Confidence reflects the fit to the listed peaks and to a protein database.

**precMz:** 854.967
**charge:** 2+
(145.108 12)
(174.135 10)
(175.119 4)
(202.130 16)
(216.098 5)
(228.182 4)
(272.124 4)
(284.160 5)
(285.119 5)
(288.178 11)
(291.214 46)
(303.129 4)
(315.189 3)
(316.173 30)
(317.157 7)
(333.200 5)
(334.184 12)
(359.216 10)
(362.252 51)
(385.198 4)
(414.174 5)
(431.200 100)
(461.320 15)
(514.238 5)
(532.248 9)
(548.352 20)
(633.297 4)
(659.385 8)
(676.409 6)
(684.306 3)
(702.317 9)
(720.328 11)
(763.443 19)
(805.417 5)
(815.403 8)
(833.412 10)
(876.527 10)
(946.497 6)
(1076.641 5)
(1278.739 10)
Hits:
1. (itraq4)-GNN(deam)TTSLLSQSVAK(itraq4), probable
2. (itraq4)-GN(deam)NTTSLLSQSVAK(itraq4), outside chance
Too few site-determining ions to place the modification firmly.
Modifications: an iTRAQ 4-plex tag on the N-terminus, deamidation on N3 and an iTRAQ 4-plex tag on K14
Elemental formula: C66[13C]6H125N19[15N]2O26
Calculated monoisotopic mass: 1707.9247 Da
Protein match: Cytochrome b-c1 complex subunit 2, mitochondrial (Uqcrc2, Q9DB77)
Residues: 302-315
Precursor neutral mass: 1707.919 Da
Annotation (top candidate):
431.200 b3
362.252 y2
291.214 y1
316.173 b2
548.352 y4
763.443 y6
202.130 b1
461.320 y3
145.108 cleaved tag
720.328 b6
288.178 a2
833.412 b7
174.135 a1
876.527 y7
1278.739 y11
532.248 b4
702.317 b6-H2O
659.385 y5-NH3
815.403 b7-H2O
676.409 y5
946.497 b8
514.238 b4-H2O
285.119 internal SQS-H2O
414.174 b3-NH3
1076.641 y9
216.098 internal SQ
805.417 a7
633.297 b5
303.129 internal SQS

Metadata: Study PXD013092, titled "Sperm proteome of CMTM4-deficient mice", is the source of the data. Origin (species): Mus musculus. Digestion enzyme: trypsin. Spectra from Q Exactive.